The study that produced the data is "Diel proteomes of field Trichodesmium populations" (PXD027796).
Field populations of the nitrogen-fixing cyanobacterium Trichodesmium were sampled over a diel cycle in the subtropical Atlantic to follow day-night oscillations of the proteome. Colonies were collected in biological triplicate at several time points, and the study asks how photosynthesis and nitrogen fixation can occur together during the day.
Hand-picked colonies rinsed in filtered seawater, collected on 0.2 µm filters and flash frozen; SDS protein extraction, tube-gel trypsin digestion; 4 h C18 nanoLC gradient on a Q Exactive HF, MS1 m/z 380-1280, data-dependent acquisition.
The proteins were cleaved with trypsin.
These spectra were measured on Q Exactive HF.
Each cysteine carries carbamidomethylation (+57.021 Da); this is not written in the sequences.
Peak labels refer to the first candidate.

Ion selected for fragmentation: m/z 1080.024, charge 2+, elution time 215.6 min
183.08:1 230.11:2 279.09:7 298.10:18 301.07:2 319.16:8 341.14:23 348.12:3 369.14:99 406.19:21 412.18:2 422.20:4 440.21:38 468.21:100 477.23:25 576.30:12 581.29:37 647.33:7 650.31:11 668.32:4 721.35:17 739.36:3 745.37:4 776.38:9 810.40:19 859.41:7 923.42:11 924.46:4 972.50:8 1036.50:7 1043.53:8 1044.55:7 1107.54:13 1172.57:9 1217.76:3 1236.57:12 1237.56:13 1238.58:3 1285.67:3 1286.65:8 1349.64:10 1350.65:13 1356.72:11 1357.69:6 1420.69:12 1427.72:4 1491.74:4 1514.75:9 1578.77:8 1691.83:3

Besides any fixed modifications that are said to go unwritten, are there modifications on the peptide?
Yes, it is modified: cyclisation to pyroglutamate on the N-terminus and oxidation on M14.

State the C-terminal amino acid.
K, that is, lysine.

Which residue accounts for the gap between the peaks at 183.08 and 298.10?
Here the gap is 115.02, a match for aspartate (D) with its residue mass of 115.03.

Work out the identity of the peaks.
468.21: b5; 369.14: b4; 440.21: a5; 581.29: b6; 477.23: y5; 341.14: a4; 406.19: y4; 810.40: b9; 298.10: b3; 721.35: b8-H2O; 1107.54: y11; 576.30: y6; 1236.57: y12; 1420.69: y14; 923.42: y9; 650.31: b7-H2O; 776.38: y8; 1172.57: y12-CH4SO; 1043.53: y11-CH4SO; 319.16: y3; 1578.77: y16; 972.50: y10-CH4SO; 647.33: y7; 1036.50: y10; 859.41: y9-CH4SO; 668.32: b7; 1491.74: y15; 1285.67: y13-CH4SO; 739.36: b8; 348.12: int M[+15.9949]EA; 230.11: int SAA; 183.08: b2

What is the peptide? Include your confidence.
[-17.0265]-QADAVLSAALEAIM[+15.9949]EAVASGDK (90%)

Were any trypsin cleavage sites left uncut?
Missed sites: 0.